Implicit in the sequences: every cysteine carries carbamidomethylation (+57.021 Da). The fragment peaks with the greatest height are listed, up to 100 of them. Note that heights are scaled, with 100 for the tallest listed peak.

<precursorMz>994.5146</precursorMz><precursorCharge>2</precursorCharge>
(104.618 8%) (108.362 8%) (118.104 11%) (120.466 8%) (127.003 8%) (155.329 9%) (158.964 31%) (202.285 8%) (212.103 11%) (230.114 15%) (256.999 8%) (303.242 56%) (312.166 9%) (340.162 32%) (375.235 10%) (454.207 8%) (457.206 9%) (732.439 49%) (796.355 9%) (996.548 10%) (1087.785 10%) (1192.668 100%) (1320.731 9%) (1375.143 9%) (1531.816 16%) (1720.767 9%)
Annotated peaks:
y3	375.235
y6	732.439
y8	996.548
y10	1192.668
y11	1320.731
y13	1531.816
b4	457.206
b7	796.355
int NP	212.103
int TQ	230.114
int QNP	340.162
int QNPN	454.207
Assignment: (+42.01)-ATQNPNQPVTYPIFTVR (prob. 90%)
Mods: acetylation on the N-terminus; Molecular formula: C90H138N24O27; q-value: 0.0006; Protein: Cytochrome b559 subunit beta (psbF, P09191); Residues: 2-18; Taxon: Synechocystis sp.

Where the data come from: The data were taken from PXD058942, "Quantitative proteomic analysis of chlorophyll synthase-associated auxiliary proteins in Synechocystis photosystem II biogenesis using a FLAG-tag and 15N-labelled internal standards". Sampled organism(s): Synechocystis sp. PCC 6803. Conditions of this sample: strain: FLAG-ChlG/ΔchlG/ΔhliC; genotype: FLAG-tagged ChlG, chlG deletion, hliC knockout; material: thylakoid membranes; treatment: high light (300 µmol photons m-2 s-1); time: 2 h high light; medium: BG11; extract: anti-FLAG pulldown of FLAG-ChlG complexes. The peptides come from proteins digested with trypsin. The mass spectrometer was Q Exactive HF.